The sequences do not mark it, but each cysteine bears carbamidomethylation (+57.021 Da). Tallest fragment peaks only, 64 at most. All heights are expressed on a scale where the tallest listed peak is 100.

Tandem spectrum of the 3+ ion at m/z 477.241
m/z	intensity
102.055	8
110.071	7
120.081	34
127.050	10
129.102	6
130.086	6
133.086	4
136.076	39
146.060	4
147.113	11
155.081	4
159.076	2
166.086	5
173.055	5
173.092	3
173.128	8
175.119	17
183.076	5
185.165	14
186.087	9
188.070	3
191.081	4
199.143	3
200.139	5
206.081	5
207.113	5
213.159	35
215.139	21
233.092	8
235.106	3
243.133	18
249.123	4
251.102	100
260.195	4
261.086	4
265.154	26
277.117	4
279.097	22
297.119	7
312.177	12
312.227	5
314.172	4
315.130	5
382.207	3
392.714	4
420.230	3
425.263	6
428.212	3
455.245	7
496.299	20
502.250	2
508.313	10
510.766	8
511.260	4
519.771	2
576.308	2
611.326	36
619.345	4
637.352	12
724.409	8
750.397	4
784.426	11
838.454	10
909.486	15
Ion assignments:
m/z 175.119: y1
m/z 312.177: y2
m/z 425.263: y3
m/z 496.299: y4
m/z 611.326: y5
m/z 724.409: y6
m/z 838.454: y7
m/z 909.486: y8
m/z 455.245: y8^2
m/z 519.771: y9^2
m/z 576.308: y10^2
m/z 279.097: b2
m/z 510.766: y9-H2O^2
m/z 511.260: y9-NH3^2
m/z 261.086: b2-H2O
m/z 251.102: a2
m/z 186.087: int(AN)
m/z 215.139: int(LE-CO)
m/z 243.133: int(LE)
m/z 297.119: int(EAN-H2O)
m/z 314.172: int(LEA)
m/z 315.130: int(EAN)
m/z 428.212: int(LEAN)
m/z 102.055: E immonium
m/z 110.071: H immonium
m/z 136.076: Y immonium
Peptide call: DYLEANIDAIHR
Assignment confidence: 99%
Modified residues: none; Calculated monoisotopic mass: 1428.6997 Da; Matched intensity: 58%; Cleavages seen: 10 of 11; Order not shown by the fragments: D1-Y2

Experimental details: This sample is of Homo sapiens origin. The sample: material: peripheral blood mononuclear cell nuclear extract; treatment: none (nuclear proteome); extract: nuclear extract, FASP digest; method: label-free, SAX fractionation; fraction: SAX pH 6. The digest was prepared with trypsin. Precursor fragmentation: HCD.